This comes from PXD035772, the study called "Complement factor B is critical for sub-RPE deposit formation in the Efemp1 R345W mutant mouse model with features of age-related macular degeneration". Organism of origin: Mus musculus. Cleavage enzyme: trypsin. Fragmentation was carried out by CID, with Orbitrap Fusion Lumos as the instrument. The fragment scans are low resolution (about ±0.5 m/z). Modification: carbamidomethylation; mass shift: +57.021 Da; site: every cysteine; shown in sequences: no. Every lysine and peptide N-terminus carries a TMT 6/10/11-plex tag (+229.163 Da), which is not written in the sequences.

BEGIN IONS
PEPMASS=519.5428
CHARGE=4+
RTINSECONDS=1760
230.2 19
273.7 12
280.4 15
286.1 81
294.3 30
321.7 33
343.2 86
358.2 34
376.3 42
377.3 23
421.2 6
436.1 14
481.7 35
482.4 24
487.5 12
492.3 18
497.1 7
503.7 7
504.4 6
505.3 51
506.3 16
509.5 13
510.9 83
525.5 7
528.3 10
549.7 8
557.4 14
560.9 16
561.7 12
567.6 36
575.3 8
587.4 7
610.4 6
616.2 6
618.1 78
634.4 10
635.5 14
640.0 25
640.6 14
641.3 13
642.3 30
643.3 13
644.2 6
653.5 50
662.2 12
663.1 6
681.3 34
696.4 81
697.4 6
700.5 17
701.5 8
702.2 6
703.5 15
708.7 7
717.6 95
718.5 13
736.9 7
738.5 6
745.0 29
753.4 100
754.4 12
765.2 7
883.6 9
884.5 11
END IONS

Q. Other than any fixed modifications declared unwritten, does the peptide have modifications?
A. No, nothing to report.

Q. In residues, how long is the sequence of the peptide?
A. It contains 12 residues.

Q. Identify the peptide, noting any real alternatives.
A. KPYDSANAQHEK
Assignment confidence: very strong, 99%
Other contenders: none found

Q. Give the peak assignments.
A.
294.3,b1++
321.7,y3++
343.2,y7+++ or b2++
358.2,y1-H2O
376.3,y1
421.2,y5++
481.7,b4++
497.1,y11+++
505.3,y2
506.3,y2 isotope
525.5,b5++
557.4,y8++
560.9,b6++
567.6,b11+++
587.4,b1
618.1,b7++
642.3,y3
643.3,y3 isotope
653.5,b8++
696.4,y10++
717.6,b9++
745.0,y11++

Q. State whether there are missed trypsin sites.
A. There are none.

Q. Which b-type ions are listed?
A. b1, b4, b5, b6, b7, b8, b9 and b11.

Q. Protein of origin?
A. ELMO domain-containing protein 2 (Elmod2, Q8BGF6), residues 118 to 129.

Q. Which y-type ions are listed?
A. y1, y2, y3, y5, y8, y10 and y11.